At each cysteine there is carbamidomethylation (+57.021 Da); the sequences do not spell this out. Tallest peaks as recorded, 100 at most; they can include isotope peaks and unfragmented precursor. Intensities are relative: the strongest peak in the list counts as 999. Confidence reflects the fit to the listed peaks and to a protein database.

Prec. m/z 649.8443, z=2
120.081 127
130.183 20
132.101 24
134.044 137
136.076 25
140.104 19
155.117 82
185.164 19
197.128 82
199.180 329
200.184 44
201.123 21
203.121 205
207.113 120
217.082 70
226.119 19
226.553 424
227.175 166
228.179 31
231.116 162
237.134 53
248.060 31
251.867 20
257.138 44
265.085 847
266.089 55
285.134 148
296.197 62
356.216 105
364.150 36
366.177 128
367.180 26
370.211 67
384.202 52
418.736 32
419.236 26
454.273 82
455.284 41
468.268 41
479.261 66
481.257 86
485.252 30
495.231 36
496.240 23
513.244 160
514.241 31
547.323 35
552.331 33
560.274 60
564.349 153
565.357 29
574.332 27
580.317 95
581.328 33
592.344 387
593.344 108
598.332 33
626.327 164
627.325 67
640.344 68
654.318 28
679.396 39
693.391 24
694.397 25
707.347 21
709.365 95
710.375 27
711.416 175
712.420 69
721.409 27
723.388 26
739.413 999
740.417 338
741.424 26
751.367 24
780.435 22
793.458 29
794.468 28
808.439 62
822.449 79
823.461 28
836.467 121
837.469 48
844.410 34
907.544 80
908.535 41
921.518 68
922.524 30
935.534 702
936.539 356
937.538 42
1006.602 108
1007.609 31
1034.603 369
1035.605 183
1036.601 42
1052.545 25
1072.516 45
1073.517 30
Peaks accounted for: 134.044 = y1 +D | 265.085 = y2 +M | 364.150 = y3 +V | 560.274 = y5 +PV | 707.347 = y6 +F | 844.410 = y7 +H | 1072.516 = y9 +EV | 227.175 = b2 +IL | 356.216 = b3 +E | 455.284 = b4 +V | 592.344 = b5 +H | 739.413 = b6 +F | 370.211 = b6 2+ | 836.467 = b7 +P | 418.736 = b7 2+ | 935.534 = b8 +V | 468.268 = b8 2+ | 1034.603 = b9 +V | 574.332 = b5-H2O | 721.409 = b6-H2O | 199.180 = a2 | 564.349 = a5 | 711.416 = a6 | 907.544 = a8 | 1006.602 = a9 | 197.128 = int(PV) | 203.121 = int(VM-CO) | 231.116 = int(VM) | 237.134 = int(VH) | 257.138 = int(HF-CO) | 285.134 = int(HF) | 296.197 = int(PVV) | 366.177 = int(EVH) | 384.202 = int(VHF) | 479.261 = int(LEVH) | 481.257 = int(VHFP) | 513.244 = int(EVHF) | 120.081 = imm(F) | 200.184 = a2 M+1 | 228.179 = b2 M+1 | 266.089 = y2 M+1 | 367.180 = int(EVH) M+1 | 419.236 = b7 2+ M+1 | 565.357 = a5 M+1 | 593.344 = b5 M+1 | 712.420 = a6 M+1 | 740.417 = b6 M+1 | 741.424 = b6 M+2 | 837.469 = b7 M+1 | 936.539 = b8 M+1 | 937.538 = b8 M+2 | 1007.609 = a9 M+1 | 1035.605 = b9 M+1 | 1036.601 = b9 M+2 | 1073.517 = y9 M+1
Possible sequences:
* ILEVHFPVVMD: 99%
PTMs: none
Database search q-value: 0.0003
From protein: Glutamate dehydrogenase (CBS1_04315, A0ABX5QRC7)
Taxon: Fervidobacterium changbaicum
Neutral mass: 1297.674 Da
Order not shown by the fragments: none

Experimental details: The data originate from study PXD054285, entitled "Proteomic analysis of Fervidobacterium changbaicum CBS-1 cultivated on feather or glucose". Sample: Fervidobacterium changbaicum. Sample details: strain: CBS-1; genome: CP026721. The proteins had been digested by trypsin. Mass spectrometer used: Orbitrap Exploris 480.